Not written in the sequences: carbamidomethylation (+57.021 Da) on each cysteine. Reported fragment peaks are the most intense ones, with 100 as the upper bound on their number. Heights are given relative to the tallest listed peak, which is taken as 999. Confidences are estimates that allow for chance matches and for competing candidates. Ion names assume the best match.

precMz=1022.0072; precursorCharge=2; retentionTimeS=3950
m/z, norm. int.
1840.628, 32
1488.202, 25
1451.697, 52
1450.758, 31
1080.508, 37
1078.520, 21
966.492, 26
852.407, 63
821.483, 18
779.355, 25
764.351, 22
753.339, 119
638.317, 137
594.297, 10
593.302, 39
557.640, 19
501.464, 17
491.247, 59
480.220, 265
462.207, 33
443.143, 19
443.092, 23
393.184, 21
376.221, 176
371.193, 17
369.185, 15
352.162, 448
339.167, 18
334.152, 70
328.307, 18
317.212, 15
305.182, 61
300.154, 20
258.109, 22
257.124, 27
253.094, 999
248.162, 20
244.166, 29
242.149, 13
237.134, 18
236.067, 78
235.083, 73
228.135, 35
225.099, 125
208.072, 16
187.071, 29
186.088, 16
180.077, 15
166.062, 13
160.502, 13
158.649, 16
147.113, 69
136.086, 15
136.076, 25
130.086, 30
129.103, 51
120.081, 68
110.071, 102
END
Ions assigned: 147.113 is y1, 248.162 is y2, 305.182 is y3, 376.221 is y4, 491.247 is y5, 638.317 is y6, 753.339 is y7, 852.407 is y8, 1080.508 is y10, 253.094 is b2, 352.162 is b3, 480.220 is b4, 593.302 is b5, 779.355 is b7, 1078.520 is b10, 129.103 is y1-H2O, 130.086 is y1-NH3, 235.083 is b2-H2O, 334.152 is b3-H2O, 462.207 is b4-H2O, 225.099 is a2, 187.071 is internal GE, 228.135 is internal VQ, 237.134 is internal HV, 242.149 is internal QL, 258.109 is internal GEA, 300.154 is internal LGE, 371.193 is internal LGEA, 110.071 is imm. H, 120.081 is imm. F
Interpretation: DHVQLGEALDIVDFDAGTK, probability 0.99
Formula: C89H139N23O32 | Precursor error: +2.1 ppm | Cleavages seen: 15 of 18 | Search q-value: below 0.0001 | From protein: Serine--tRNA ligase (serS, A0A0B7GRK3) | Precursor neutral mass: 2042.000 Da

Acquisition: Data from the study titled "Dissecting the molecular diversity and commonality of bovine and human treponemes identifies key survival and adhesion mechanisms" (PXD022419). Sample conditions: material: cell pellet. The proteins had been digested by trypsin. Measured on Q Exactive.